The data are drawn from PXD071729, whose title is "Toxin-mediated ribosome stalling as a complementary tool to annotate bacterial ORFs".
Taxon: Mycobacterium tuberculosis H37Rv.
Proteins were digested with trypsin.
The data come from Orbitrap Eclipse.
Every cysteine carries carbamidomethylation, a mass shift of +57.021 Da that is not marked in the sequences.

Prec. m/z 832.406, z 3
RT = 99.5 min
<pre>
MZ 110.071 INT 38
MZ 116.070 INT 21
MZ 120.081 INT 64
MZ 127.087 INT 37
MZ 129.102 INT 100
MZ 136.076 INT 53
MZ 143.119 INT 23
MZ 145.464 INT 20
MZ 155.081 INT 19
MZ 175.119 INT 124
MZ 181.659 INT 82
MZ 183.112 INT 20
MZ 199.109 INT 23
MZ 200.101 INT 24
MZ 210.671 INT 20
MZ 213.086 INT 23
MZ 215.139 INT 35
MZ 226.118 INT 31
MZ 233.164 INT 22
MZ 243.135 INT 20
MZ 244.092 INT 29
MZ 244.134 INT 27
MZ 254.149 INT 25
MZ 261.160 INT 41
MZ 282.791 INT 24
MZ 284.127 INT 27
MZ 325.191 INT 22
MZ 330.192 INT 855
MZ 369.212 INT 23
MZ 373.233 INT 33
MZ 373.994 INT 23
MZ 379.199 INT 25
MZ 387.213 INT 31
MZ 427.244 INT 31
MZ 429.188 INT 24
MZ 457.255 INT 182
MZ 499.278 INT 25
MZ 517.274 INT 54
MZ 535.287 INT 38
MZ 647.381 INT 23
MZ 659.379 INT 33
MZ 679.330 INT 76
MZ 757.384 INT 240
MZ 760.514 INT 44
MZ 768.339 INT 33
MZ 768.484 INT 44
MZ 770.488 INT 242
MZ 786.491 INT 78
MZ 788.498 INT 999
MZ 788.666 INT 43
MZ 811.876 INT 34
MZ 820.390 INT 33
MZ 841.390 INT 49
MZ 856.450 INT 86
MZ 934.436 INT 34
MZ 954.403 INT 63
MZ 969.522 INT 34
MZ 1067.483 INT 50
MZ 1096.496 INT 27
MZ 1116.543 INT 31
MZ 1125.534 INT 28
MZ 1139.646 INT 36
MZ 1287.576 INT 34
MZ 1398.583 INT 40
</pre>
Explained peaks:
175.12 → y1
757.38 → y7
379.20 → y7^2+
856.45 → y8
969.52 → y9
768.34 → b6
954.40 → b8
1067.48 → b9
1398.58 → b12
820.39 → b14^2+
811.88 → b14-17^2+
120.08 → imm(F)
136.08 → imm(Y)
ID: DRYFADDALSEDKLVPEGIEGR
Estimated confidence: high, 90%
Mods: none | Elemental formula: C108H167N29O39 | Monoisotopic mass: 2494.1976 Da | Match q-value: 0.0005 | Protein: Inosine-5'-monophosphate dehydrogenase (guaB, P9WKI7) | Taxon: Mycobacterium tuberculosis | Order not shown by the fragments: D1-D6, D7-A8, S10-D12, P16-G21